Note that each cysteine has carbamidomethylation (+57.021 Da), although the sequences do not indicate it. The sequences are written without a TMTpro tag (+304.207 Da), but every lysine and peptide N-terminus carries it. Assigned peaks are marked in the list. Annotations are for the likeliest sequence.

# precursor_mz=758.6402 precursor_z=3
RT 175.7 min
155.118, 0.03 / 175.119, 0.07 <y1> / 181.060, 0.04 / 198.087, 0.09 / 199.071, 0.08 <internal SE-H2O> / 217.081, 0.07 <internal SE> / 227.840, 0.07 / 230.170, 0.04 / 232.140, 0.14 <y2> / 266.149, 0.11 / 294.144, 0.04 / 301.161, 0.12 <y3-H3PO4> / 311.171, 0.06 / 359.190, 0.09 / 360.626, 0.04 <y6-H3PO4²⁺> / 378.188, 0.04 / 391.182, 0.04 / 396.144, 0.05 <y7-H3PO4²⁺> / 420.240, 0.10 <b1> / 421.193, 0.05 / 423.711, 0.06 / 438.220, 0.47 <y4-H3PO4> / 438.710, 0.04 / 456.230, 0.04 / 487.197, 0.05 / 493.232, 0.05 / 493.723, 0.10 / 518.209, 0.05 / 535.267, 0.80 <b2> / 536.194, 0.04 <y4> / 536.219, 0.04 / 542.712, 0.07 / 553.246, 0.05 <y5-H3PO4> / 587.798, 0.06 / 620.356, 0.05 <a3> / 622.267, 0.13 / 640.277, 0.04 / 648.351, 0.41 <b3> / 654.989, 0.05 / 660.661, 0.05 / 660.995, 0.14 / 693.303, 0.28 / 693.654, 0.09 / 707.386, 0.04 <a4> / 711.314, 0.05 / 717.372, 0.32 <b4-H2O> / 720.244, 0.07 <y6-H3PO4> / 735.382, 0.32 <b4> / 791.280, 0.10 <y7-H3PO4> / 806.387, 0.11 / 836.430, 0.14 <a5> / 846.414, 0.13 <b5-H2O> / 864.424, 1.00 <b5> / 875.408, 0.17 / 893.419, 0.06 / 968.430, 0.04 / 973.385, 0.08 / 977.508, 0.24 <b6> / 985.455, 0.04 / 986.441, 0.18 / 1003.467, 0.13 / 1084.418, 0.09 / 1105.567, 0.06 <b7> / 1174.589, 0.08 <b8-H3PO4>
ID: DDISEIQS[+79.9663]LAS[+79.9663]DHS[+79.9663]GR [99%]
Mods: phosphorylation on S8, phosphorylation on S11 and phosphorylation on S14 | Monoisotopic mass: 2272.8976 Da | Precursor mass error: +0.5 ppm | Explained intensity: 63% | Backbone bonds with an ion: 10 of 15 | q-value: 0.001 | Protein: Tight junction protein 1 (TJP1, Q07157) | Order not shown by the fragments: S8-D12, H13-S14

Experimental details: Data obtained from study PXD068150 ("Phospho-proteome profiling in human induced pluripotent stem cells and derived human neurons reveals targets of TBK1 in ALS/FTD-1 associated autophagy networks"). Species sampled: Homo sapiens. Sample details: method: TMTpro 18-plex, Orbitrap HCD MS2. Digestion was done with trypsin. Which fragmentation method? HCD.